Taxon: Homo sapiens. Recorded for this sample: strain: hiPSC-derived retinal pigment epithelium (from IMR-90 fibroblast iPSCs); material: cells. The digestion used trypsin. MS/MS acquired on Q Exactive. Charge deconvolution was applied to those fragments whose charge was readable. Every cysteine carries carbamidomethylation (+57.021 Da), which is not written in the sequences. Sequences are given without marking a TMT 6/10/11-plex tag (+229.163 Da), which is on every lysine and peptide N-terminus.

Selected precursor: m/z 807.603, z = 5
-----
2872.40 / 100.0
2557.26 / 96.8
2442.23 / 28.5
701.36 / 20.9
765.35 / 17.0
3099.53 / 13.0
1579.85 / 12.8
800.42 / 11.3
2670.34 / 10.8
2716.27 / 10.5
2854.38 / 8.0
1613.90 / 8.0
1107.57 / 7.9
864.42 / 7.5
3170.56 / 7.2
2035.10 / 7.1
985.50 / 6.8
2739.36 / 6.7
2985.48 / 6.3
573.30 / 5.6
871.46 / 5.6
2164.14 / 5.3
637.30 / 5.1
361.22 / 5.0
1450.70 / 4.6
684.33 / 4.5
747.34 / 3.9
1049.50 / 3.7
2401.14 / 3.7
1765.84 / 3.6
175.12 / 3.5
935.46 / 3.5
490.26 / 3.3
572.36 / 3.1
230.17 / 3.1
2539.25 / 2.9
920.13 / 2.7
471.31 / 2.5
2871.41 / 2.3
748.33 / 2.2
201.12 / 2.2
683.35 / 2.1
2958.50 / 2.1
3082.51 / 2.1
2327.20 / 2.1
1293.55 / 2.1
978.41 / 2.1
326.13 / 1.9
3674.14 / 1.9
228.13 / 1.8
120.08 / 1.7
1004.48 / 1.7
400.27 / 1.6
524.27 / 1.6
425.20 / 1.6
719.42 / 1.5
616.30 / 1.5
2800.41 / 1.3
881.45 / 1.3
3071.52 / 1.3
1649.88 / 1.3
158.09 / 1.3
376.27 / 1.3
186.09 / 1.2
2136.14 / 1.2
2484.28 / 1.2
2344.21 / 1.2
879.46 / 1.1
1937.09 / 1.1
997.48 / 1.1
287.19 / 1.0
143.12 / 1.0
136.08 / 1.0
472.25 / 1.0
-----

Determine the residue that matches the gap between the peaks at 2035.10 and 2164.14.
The step is 129.04; glutamate (E) has residue mass 129.04 and matches it.

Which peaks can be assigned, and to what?
y1 +R at 175.12; y3 +SV at 361.22; y4 +E at 490.26; y5 +M[Oxidation] at 637.30; y6 +Q at 765.35; y7 +V at 864.42; y8 +A at 935.46; y9 +N at 1049.50; b1 +G at 287.19; b2 +L at 400.27; b3 +A at 471.31; b4 +T at 572.36; b5 +F at 719.42; b6 +C at 879.46; b8 +LD at 1107.57; b10 +KD at 1579.85; b14 at 2035.10; b15 +E at 2164.14; b16 +Y at 2327.20; b17 +D at 2442.23; b18 +D at 2557.26; b19 +L at 2670.34; b21 +SD at 2872.40; b22 +L at 2985.48; b23 +N at 3099.53; b24 +A at 3170.56; y1-NH3 at 158.09; y4-H2O at 472.25; y5-CH4SO at 573.30; y6-CH4SO at 701.36; y6-H2O at 747.34; y6-NH3 at 748.33; y7-CH4SO at 800.42; y8-CH4SO at 871.46; y9-CH4SO at 985.50; b18-H2O at 2539.25; b20-H2O at 2739.36; b21-H2O at 2854.38; b23-NH3 at 3082.51; a15 at 2136.14; a23 at 3071.52; internal NA at 186.09; internal LS at 201.12; internal LN at 228.13; immonium F at 120.08; immonium Y at 136.08; intact tag at 230.17

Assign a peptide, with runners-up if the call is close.
GLATFCLDKDALRDEYDDLSDLNAVQM[Oxidation]ESVR (confidence 99%)

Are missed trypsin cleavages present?
2 found, after K9 and R13.

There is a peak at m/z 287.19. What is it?
That's b1 at m/z 287.19, in other words the first residue (G), charge 1+.